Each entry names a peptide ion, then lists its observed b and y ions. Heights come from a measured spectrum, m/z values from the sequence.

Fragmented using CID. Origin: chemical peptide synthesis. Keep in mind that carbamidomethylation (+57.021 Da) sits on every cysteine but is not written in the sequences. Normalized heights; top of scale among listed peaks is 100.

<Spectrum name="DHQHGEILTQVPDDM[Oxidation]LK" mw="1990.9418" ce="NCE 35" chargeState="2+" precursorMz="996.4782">
<ions>
<p mass="381.15" height="4" ann="b3"/>
<p mass="407.23" height="6" ann="y3"/>
<p mass="481.24" height="1" ann="y8++"/>
<p mass="516.25" height="1" ann="b9++"/>
<p mass="518.21" height="7" ann="b4"/>
<p mass="522.26" height="17" ann="y4"/>
<p mass="575.23" height="3" ann="b5"/>
<p mass="580.28" height="2" ann="b10++"/>
<p mass="588.30" height="4" ann="y10++"/>
<p mass="637.29" height="2" ann="y5"/>
<p mass="678.34" height="3" ann="b12++"/>
<p mass="704.27" height="20" ann="b6"/>
<p mass="709.37" height="2" ann="y12++"/>
<p mass="734.34" height="89" ann="y6"/>
<p mass="793.37" height="2" ann="b14++"/>
<p mass="806.41" height="9" ann="y14++"/>
<p mass="817.36" height="23" ann="b7"/>
<p mass="833.41" height="28" ann="y7"/>
<p mass="866.88" height="8" ann="b15++"/>
<p mass="870.44" height="6" ann="y15++"/>
<p mass="923.43" height="18" ann="b16++"/>
<p mass="930.44" height="39" ann="b8"/>
<p mass="938.96" height="78" ann="y16++"/>
<p mass="961.47" height="10" ann="y8"/>
<p mass="1031.49" height="7" ann="b9"/>
<p mass="1062.51" height="28" ann="y9"/>
<p mass="1159.55" height="29" ann="b10"/>
<p mass="1175.60" height="27" ann="y10"/>
<p mass="1258.62" height="100" ann="b11"/>
<p mass="1288.68" height="22" ann="y11"/>
<p mass="1355.67" height="4" ann="b12"/>
<p mass="1417.72" height="5" ann="y12"/>
<p mass="1470.70" height="16" ann="b13"/>
<p mass="1474.75" height="27" ann="y13"/>
<p mass="1585.72" height="16" ann="b14"/>
<p mass="1611.80" height="21" ann="y14"/>
<p mass="1732.76" height="1" ann="b15"/>
<p mass="1739.86" height="1" ann="y15"/>
</ions>
</Spectrum>

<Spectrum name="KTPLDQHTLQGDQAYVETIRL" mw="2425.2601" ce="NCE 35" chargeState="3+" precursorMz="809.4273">
<ions>
<p mass="230.15" height="1" ann="b2"/>
<p mass="278.16" height="1" ann="b5++"/>
<p mass="288.20" height="3" ann="y2"/>
<p mass="316.19" height="3" ann="y5++"/>
<p mass="327.20" height="3" ann="b3"/>
<p mass="342.19" height="2" ann="b6++"/>
<p mass="401.29" height="5" ann="y3"/>
<p mass="440.29" height="2" ann="b4"/>
<p mass="447.26" height="1" ann="y7++"/>
<p mass="461.24" height="7" ann="b8++"/>
<p mass="502.33" height="15" ann="y4"/>
<p mass="517.79" height="5" ann="b9++"/>
<p mass="555.31" height="13" ann="b5"/>
<p mass="581.81" height="17" ann="b10++"/>
<p mass="604.32" height="8" ann="y10++"/>
<p mass="610.33" height="15" ann="b11++"/>
<p mass="631.38" height="25" ann="y5"/>
<p mass="667.84" height="20" ann="b12++"/>
<p mass="683.37" height="11" ann="b6"/>
<p mass="730.45" height="43" ann="y6"/>
<p mass="753.40" height="26" ann="y13++"/>
<p mass="767.39" height="56" ann="b14++"/>
<p mass="820.43" height="5" ann="b7"/>
<p mass="848.92" height="20" ann="b15++"/>
<p mass="872.45" height="12" ann="y15++"/>
<p mass="893.51" height="40" ann="y7"/>
<p mass="898.45" height="65" ann="b16++"/>
<p mass="921.48" height="13" ann="b8"/>
<p mass="936.48" height="13" ann="y16++"/>
<p mass="962.97" height="20" ann="b17++"/>
<p mass="964.55" height="27" ann="y8"/>
<p mass="994.00" height="8" ann="y17++"/>
<p mass="1013.50" height="10" ann="b18++"/>
<p mass="1034.56" height="21" ann="b9"/>
<p mass="1050.54" height="5" ann="y18++"/>
<p mass="1070.04" height="9" ann="b19++"/>
<p mass="1092.60" height="37" ann="y9"/>
<p mass="1099.07" height="100" ann="y19++"/>
<p mass="1149.59" height="45" ann="y20++"/>
<p mass="1162.62" height="6" ann="b10"/>
<p mass="1207.63" height="3" ann="y10"/>
<p mass="1219.64" height="2" ann="b11"/>
<p mass="1264.65" height="12" ann="y11"/>
<p mass="1334.67" height="4" ann="b12"/>
<p mass="1392.71" height="5" ann="y12"/>
<p mass="1462.73" height="1" ann="b13"/>
<p mass="1505.80" height="2" ann="y13"/>
<p mass="1533.77" height="1" ann="b14"/>
<p mass="1696.83" height="1" ann="b15"/>
<p mass="1743.90" height="1" ann="y15"/>
</ions>
</Spectrum>

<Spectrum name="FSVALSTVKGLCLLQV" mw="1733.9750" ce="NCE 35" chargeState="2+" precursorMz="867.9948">
<ions>
<p mass="246.14" height="3" ann="y2"/>
<p mass="334.18" height="2" ann="b3"/>
<p mass="359.23" height="10" ann="y3"/>
<p mass="405.21" height="7" ann="b4"/>
<p mass="467.27" height="4" ann="b9++"/>
<p mass="472.31" height="9" ann="y4"/>
<p mass="515.31" height="14" ann="y9++"/>
<p mass="518.30" height="7" ann="b5"/>
<p mass="552.33" height="5" ann="b11++"/>
<p mass="605.33" height="11" ann="b6"/>
<p mass="609.35" height="5" ann="y11++"/>
<p mass="632.34" height="32" ann="b12++"/>
<p mass="632.34" height="32" ann="y5"/>
<p mass="688.88" height="28" ann="b13++"/>
<p mass="701.41" height="17" ann="y13++"/>
<p mass="706.38" height="14" ann="b7"/>
<p mass="745.43" height="44" ann="b14++"/>
<p mass="745.43" height="44" ann="y6"/>
<p mass="802.45" height="62" ann="y7"/>
<p mass="805.45" height="45" ann="b8"/>
<p mass="930.54" height="100" ann="y8"/>
<p mass="933.54" height="15" ann="b9"/>
<p mass="990.56" height="6" ann="b10"/>
<p mass="1029.61" height="18" ann="y9"/>
<p mass="1103.65" height="65" ann="b11"/>
<p mass="1130.66" height="12" ann="y10"/>
<p mass="1217.69" height="21" ann="y11"/>
<p mass="1263.68" height="22" ann="b12"/>
<p mass="1330.78" height="6" ann="y12"/>
<p mass="1376.76" height="20" ann="b13"/>
<p mass="1401.81" height="4" ann="y13"/>
<p mass="1489.84" height="46" ann="b14"/>
<p mass="1587.91" height="2" ann="y15"/>
</ions>
</Spectrum>

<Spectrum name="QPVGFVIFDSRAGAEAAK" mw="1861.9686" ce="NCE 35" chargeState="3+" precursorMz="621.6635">
<ions>
<p mass="218.15" height="1" ann="y2"/>
<p mass="226.12" height="1" ann="b2"/>
<p mass="245.14" height="1" ann="y5++"/>
<p mass="289.19" height="4" ann="y3"/>
<p mass="309.17" height="1" ann="y7++"/>
<p mass="325.19" height="1" ann="b3"/>
<p mass="382.21" height="1" ann="b4"/>
<p mass="387.22" height="1" ann="y8++"/>
<p mass="418.23" height="1" ann="y4"/>
<p mass="430.73" height="100" ann="y9++"/>
<p mass="488.25" height="5" ann="y10++"/>
<p mass="489.27" height="4" ann="y5"/>
<p mass="529.28" height="1" ann="b5"/>
<p mass="561.78" height="17" ann="y11++"/>
<p mass="617.33" height="1" ann="y7"/>
<p mass="618.32" height="1" ann="y12++"/>
<p mass="623.83" height="1" ann="b11++"/>
<p mass="628.35" height="1" ann="b6"/>
<p mass="659.35" height="1" ann="b12++"/>
<p mass="667.86" height="52" ann="y13++"/>
<p mass="723.38" height="1" ann="b14++"/>
<p mass="741.39" height="8" ann="y14++"/>
<p mass="741.43" height="8" ann="b7"/>
<p mass="769.90" height="13" ann="y15++"/>
<p mass="773.43" height="1" ann="y8"/>
<p mass="819.44" height="34" ann="y16++"/>
<p mass="823.42" height="1" ann="b16++"/>
<p mass="858.94" height="4" ann="b17++"/>
<p mass="860.46" height="2" ann="y9"/>
<p mass="867.96" height="1" ann="y17++"/>
<p mass="888.50" height="1" ann="b8"/>
<p mass="975.49" height="1" ann="y10"/>
<p mass="1003.52" height="1" ann="b9"/>
<p mass="1090.56" height="1" ann="b10"/>
<p mass="1122.55" height="1" ann="y11"/>
<p mass="1235.64" height="1" ann="y12"/>
<p mass="1246.66" height="1" ann="b11"/>
<p mass="1317.69" height="1" ann="b12"/>
<p mass="1538.80" height="1" ann="y15"/>
<p mass="1574.80" height="1" ann="b15"/>
</ions>
</Spectrum>

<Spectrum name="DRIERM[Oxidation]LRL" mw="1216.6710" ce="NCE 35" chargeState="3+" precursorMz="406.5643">
<ions>
<p mass="132.10" height="1" ann="y1"/>
<p mass="136.57" height="1" ann="b2++"/>
<p mass="193.11" height="1" ann="b3++"/>
<p mass="257.63" height="1" ann="b4++"/>
<p mass="272.14" height="1" ann="b2"/>
<p mass="274.66" height="1" ann="y4++"/>
<p mass="288.20" height="1" ann="y2"/>
<p mass="335.69" height="1" ann="b5++"/>
<p mass="352.72" height="2" ann="y5++"/>
<p mass="385.22" height="100" ann="b3"/>
<p mass="401.29" height="1" ann="y3"/>
<p mass="409.20" height="1" ann="b6++"/>
<p mass="417.24" height="1" ann="y6++"/>
<p mass="465.74" height="1" ann="b7++"/>
<p mass="473.78" height="1" ann="y7++"/>
<p mass="514.26" height="1" ann="b4"/>
<p mass="543.80" height="1" ann="b8++"/>
<p mass="548.32" height="1" ann="y4"/>
<p mass="670.36" height="1" ann="b5"/>
<p mass="704.42" height="1" ann="y5"/>
<p mass="817.40" height="1" ann="b6"/>
</ions>
</Spectrum>

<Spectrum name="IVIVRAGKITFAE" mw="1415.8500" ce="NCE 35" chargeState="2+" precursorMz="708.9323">
<ions>
<p mass="213.16" height="15" ann="b2"/>
<p mass="219.10" height="14" ann="y2"/>
<p mass="326.24" height="16" ann="b3"/>
<p mass="354.70" height="1" ann="y6++"/>
<p mass="355.24" height="1" ann="b7++"/>
<p mass="366.17" height="10" ann="y3"/>
<p mass="383.21" height="1" ann="y7++"/>
<p mass="418.73" height="1" ann="y8++"/>
<p mass="419.29" height="3" ann="b8++"/>
<p mass="425.31" height="5" ann="b4"/>
<p mass="467.21" height="36" ann="y4"/>
<p mass="475.83" height="7" ann="b9++"/>
<p mass="496.78" height="4" ann="y9++"/>
<p mass="546.31" height="11" ann="y10++"/>
<p mass="580.30" height="12" ann="y5"/>
<p mass="581.41" height="53" ann="b5"/>
<p mass="599.89" height="15" ann="b11++"/>
<p mass="602.86" height="47" ann="y11++"/>
<p mass="635.41" height="28" ann="b12++"/>
<p mass="652.39" height="51" ann="y12++"/>
<p mass="652.45" height="51" ann="b6"/>
<p mass="708.39" height="1" ann="y6"/>
<p mass="709.47" height="5" ann="b7"/>
<p mass="765.41" height="10" ann="y7"/>
<p mass="836.45" height="18" ann="y8"/>
<p mass="837.57" height="81" ann="b8"/>
<p mass="950.65" height="100" ann="b9"/>
<p mass="992.55" height="19" ann="y9"/>
<p mass="1051.70" height="31" ann="b10"/>
<p mass="1091.62" height="26" ann="y10"/>
<p mass="1198.77" height="6" ann="b11"/>
<p mass="1204.70" height="40" ann="y11"/>
<p mass="1269.80" height="2" ann="b12"/>
<p mass="1303.77" height="2" ann="y12"/>
</ions>
</Spectrum>

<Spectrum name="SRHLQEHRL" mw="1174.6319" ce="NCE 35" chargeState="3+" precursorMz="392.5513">
<ions>
<p mass="132.10" height="1" ann="y1"/>
<p mass="144.61" height="1" ann="y2++"/>
<p mass="191.10" height="4" ann="b3++"/>
<p mass="213.13" height="8" ann="y3++"/>
<p mass="244.14" height="7" ann="b2"/>
<p mass="247.65" height="6" ann="b4++"/>
<p mass="288.20" height="9" ann="y2"/>
<p mass="311.67" height="55" ann="b5++"/>
<p mass="341.69" height="11" ann="y5++"/>
<p mass="376.20" height="28" ann="b6++"/>
<p mass="381.20" height="100" ann="b3"/>
<p mass="398.23" height="3" ann="y6++"/>
<p mass="425.26" height="37" ann="y3"/>
<p mass="444.73" height="5" ann="b7++"/>
<p mass="466.76" height="13" ann="y7++"/>
<p mass="494.28" height="27" ann="b4"/>
<p mass="522.78" height="7" ann="b8++"/>
<p mass="544.81" height="1" ann="y8++"/>
<p mass="554.30" height="55" ann="y4"/>
<p mass="622.34" height="6" ann="b5"/>
<p mass="682.36" height="15" ann="y5"/>
<p mass="751.38" height="3" ann="b6"/>
<p mass="795.45" height="1" ann="y6"/>
<p mass="888.44" height="1" ann="b7"/>
</ions>
</Spectrum>

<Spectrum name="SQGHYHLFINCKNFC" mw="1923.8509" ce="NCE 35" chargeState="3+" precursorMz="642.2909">
<ions>
<p mass="179.05" height="1" ann="y1"/>
<p mass="216.10" height="11" ann="b2"/>
<p mass="273.12" height="3" ann="b3"/>
<p mass="287.12" height="2" ann="b5++"/>
<p mass="326.12" height="18" ann="y2"/>
<p mass="355.65" height="9" ann="b6++"/>
<p mass="364.65" height="5" ann="y5++"/>
<p mass="410.18" height="9" ann="b4"/>
<p mass="412.20" height="39" ann="b7++"/>
<p mass="421.67" height="13" ann="y6++"/>
<p mass="440.16" height="9" ann="y3"/>
<p mass="478.21" height="23" ann="y7++"/>
<p mass="485.73" height="73" ann="b8++"/>
<p mass="542.27" height="80" ann="b9++"/>
<p mass="568.25" height="66" ann="y4"/>
<p mass="573.24" height="31" ann="b5"/>
<p mass="599.29" height="80" ann="b10++"/>
<p mass="608.29" height="33" ann="y9++"/>
<p mass="676.82" height="6" ann="y10++"/>
<p mass="679.31" height="13" ann="b11++"/>
<p mass="710.30" height="22" ann="b6"/>
<p mass="728.29" height="30" ann="y5"/>
<p mass="743.36" height="5" ann="b12++"/>
<p mass="758.35" height="8" ann="y11++"/>
<p mass="800.38" height="32" ann="b13++"/>
<p mass="823.38" height="24" ann="b7"/>
<p mass="826.88" height="21" ann="y12++"/>
<p mass="842.33" height="75" ann="y6"/>
<p mass="855.39" height="85" ann="y13++"/>
<p mass="873.91" height="100" ann="b14++"/>
<p mass="919.42" height="1" ann="y14++"/>
<p mass="955.41" height="32" ann="y7"/>
<p mass="970.45" height="19" ann="b8"/>
<p mass="1083.54" height="13" ann="b9"/>
<p mass="1102.48" height="8" ann="y8"/>
<p mass="1197.58" height="9" ann="b10"/>
<p mass="1215.56" height="3" ann="y9"/>
<p mass="1352.62" height="1" ann="y10"/>
<p mass="1357.61" height="1" ann="b11"/>
</ions>
</Spectrum>

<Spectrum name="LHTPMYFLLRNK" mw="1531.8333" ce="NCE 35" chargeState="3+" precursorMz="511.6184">
<ions>
<p mass="147.11" height="1" ann="y1"/>
<p mass="176.60" height="1" ann="b3++"/>
<p mass="209.13" height="1" ann="y3++"/>
<p mass="225.13" height="1" ann="b4++"/>
<p mass="251.15" height="22" ann="b2"/>
<p mass="261.16" height="1" ann="y2"/>
<p mass="265.67" height="1" ann="y4++"/>
<p mass="322.22" height="2" ann="y5++"/>
<p mass="352.20" height="5" ann="b3"/>
<p mass="372.18" height="1" ann="b6++"/>
<p mass="395.75" height="4" ann="y6++"/>
<p mass="417.26" height="3" ann="y3"/>
<p mass="445.72" height="1" ann="b7++"/>
<p mass="449.25" height="1" ann="b4"/>
<p mass="477.28" height="2" ann="y7++"/>
<p mass="502.26" height="3" ann="b8++"/>
<p mass="530.34" height="8" ann="y4"/>
<p mass="542.80" height="1" ann="y8++"/>
<p mass="558.80" height="1" ann="b9++"/>
<p mass="580.29" height="2" ann="b5"/>
<p mass="591.33" height="26" ann="y9++"/>
<p mass="636.85" height="1" ann="b10++"/>
<p mass="641.85" height="100" ann="y10++"/>
<p mass="643.42" height="21" ann="y5"/>
<p mass="693.87" height="7" ann="b11++"/>
<p mass="710.38" height="5" ann="y11++"/>
<p mass="743.35" height="1" ann="b6"/>
<p mass="790.49" height="3" ann="y6"/>
<p mass="890.42" height="2" ann="b7"/>
<p mass="953.56" height="1" ann="y7"/>
<p mass="1003.51" height="1" ann="b8"/>
<p mass="1084.60" height="1" ann="y8"/>
<p mass="1116.59" height="1" ann="b9"/>
<p mass="1181.65" height="1" ann="y9"/>
</ions>
</Spectrum>

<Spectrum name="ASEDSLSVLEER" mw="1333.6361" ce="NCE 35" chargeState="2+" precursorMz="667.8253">
<ions>
<p mass="288.12" height="2" ann="b3"/>
<p mass="304.16" height="19" ann="y2"/>
<p mass="403.15" height="9" ann="b4"/>
<p mass="423.24" height="1" ann="y7++"/>
<p mass="433.20" height="54" ann="y3"/>
<p mass="490.18" height="11" ann="b5"/>
<p mass="524.27" height="1" ann="y9++"/>
<p mass="546.29" height="83" ann="y4"/>
<p mass="588.79" height="15" ann="y10++"/>
<p mass="603.26" height="35" ann="b6"/>
<p mass="632.31" height="6" ann="y11++"/>
<p mass="645.36" height="35" ann="y5"/>
<p mass="690.29" height="8" ann="b7"/>
<p mass="732.39" height="100" ann="y6"/>
<p mass="789.36" height="14" ann="b8"/>
<p mass="845.47" height="28" ann="y7"/>
<p mass="902.45" height="18" ann="b9"/>
<p mass="932.50" height="21" ann="y8"/>
<p mass="1031.49" height="11" ann="b10"/>
<p mass="1047.53" height="19" ann="y9"/>
<p mass="1160.53" height="3" ann="b11"/>
<p mass="1176.57" height="5" ann="y10"/>
<p mass="1263.61" height="1" ann="y11"/>
</ions>
</Spectrum>

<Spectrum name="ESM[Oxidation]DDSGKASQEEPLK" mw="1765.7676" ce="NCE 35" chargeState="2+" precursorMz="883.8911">
<ions>
<p mass="357.25" height="31" ann="y3"/>
<p mass="469.18" height="7" ann="b9++"/>
<p mass="479.14" height="1" ann="b4"/>
<p mass="486.29" height="12" ann="y4"/>
<p mass="515.28" height="11" ann="y9++"/>
<p mass="587.31" height="4" ann="y11++"/>
<p mass="594.17" height="7" ann="b5"/>
<p mass="615.33" height="7" ann="y5"/>
<p mass="644.82" height="14" ann="y12++"/>
<p mass="681.20" height="7" ann="b6"/>
<p mass="702.34" height="8" ann="y13++"/>
<p mass="738.22" height="9" ann="b7"/>
<p mass="743.39" height="5" ann="y6"/>
<p mass="754.30" height="4" ann="b14++"/>
<p mass="775.85" height="13" ann="y14++"/>
<p mass="819.37" height="69" ann="y15++"/>
<p mass="830.43" height="34" ann="y7"/>
<p mass="866.32" height="100" ann="b8"/>
<p mass="901.46" height="36" ann="y8"/>
<p mass="937.36" height="5" ann="b9"/>
<p mass="1024.39" height="4" ann="b10"/>
<p mass="1029.56" height="14" ann="y9"/>
<p mass="1086.58" height="13" ann="y10"/>
<p mass="1152.45" height="3" ann="b11"/>
<p mass="1173.61" height="32" ann="y11"/>
<p mass="1281.49" height="9" ann="b12"/>
<p mass="1288.64" height="17" ann="y12"/>
<p mass="1403.66" height="4" ann="y13"/>
<p mass="1410.53" height="11" ann="b13"/>
<p mass="1620.67" height="8" ann="b15"/>
</ions>
</Spectrum>

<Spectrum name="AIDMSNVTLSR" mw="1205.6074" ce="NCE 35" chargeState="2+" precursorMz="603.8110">
<ions>
<p mass="175.12" height="2" ann="y1"/>
<p mass="185.13" height="9" ann="b2"/>
<p mass="262.15" height="27" ann="y2"/>
<p mass="288.18" height="1" ann="y5++"/>
<p mass="300.16" height="31" ann="b3"/>
<p mass="345.20" height="1" ann="y6++"/>
<p mass="375.24" height="28" ann="y3"/>
<p mass="431.20" height="10" ann="b4"/>
<p mass="454.24" height="1" ann="y8++"/>
<p mass="476.28" height="89" ann="y4"/>
<p mass="511.75" height="20" ann="y9++"/>
<p mass="518.23" height="12" ann="b5"/>
<p mass="568.29" height="5" ann="y10++"/>
<p mass="575.35" height="25" ann="y5"/>
<p mass="632.27" height="6" ann="b6"/>
<p mass="689.39" height="33" ann="y6"/>
<p mass="731.34" height="38" ann="b7"/>
<p mass="776.43" height="77" ann="y7"/>
<p mass="832.39" height="16" ann="b8"/>
<p mass="907.47" height="28" ann="y8"/>
<p mass="945.47" height="19" ann="b9"/>
<p mass="1022.49" height="100" ann="y9"/>
<p mass="1032.50" height="5" ann="b10"/>
<p mass="1135.58" height="1" ann="y10"/>
</ions>
</Spectrum>

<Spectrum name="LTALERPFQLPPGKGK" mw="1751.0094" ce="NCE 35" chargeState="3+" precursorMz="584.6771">
<ions>
<p mass="195.13" height="1" ann="y4++"/>
<p mass="204.13" height="1" ann="y2"/>
<p mass="215.14" height="6" ann="b2"/>
<p mass="286.18" height="3" ann="b3"/>
<p mass="292.18" height="8" ann="y6++"/>
<p mass="332.23" height="1" ann="y3"/>
<p mass="342.71" height="2" ann="b6++"/>
<p mass="348.72" height="2" ann="y7++"/>
<p mass="389.25" height="4" ann="y4"/>
<p mass="391.23" height="2" ann="b7++"/>
<p mass="399.26" height="4" ann="b4"/>
<p mass="464.77" height="1" ann="b8++"/>
<p mass="486.29" height="12" ann="y9++"/>
<p mass="486.30" height="12" ann="y5"/>
<p mass="528.30" height="11" ann="b5"/>
<p mass="528.80" height="19" ann="b9++"/>
<p mass="534.81" height="7" ann="y10++"/>
<p mass="583.36" height="1" ann="y6"/>
<p mass="612.86" height="7" ann="y11++"/>
<p mass="633.86" height="3" ann="b11++"/>
<p mass="677.39" height="37" ann="y12++"/>
<p mass="682.39" height="5" ann="b12++"/>
<p mass="684.40" height="5" ann="b6"/>
<p mass="696.44" height="8" ann="y7"/>
<p mass="710.90" height="3" ann="b13++"/>
<p mass="733.93" height="44" ann="y13++"/>
<p mass="769.45" height="100" ann="y14++"/>
<p mass="774.95" height="8" ann="b14++"/>
<p mass="781.46" height="1" ann="b7"/>
<p mass="803.46" height="3" ann="b15++"/>
<p mass="819.97" height="15" ann="y15++"/>
<p mass="928.53" height="1" ann="b8"/>
<p mass="971.57" height="1" ann="y9"/>
<p mass="1056.58" height="4" ann="b9"/>
<p mass="1068.62" height="1" ann="y10"/>
<p mass="1169.67" height="7" ann="b10"/>
<p mass="1224.72" height="1" ann="y11"/>
</ions>
</Spectrum>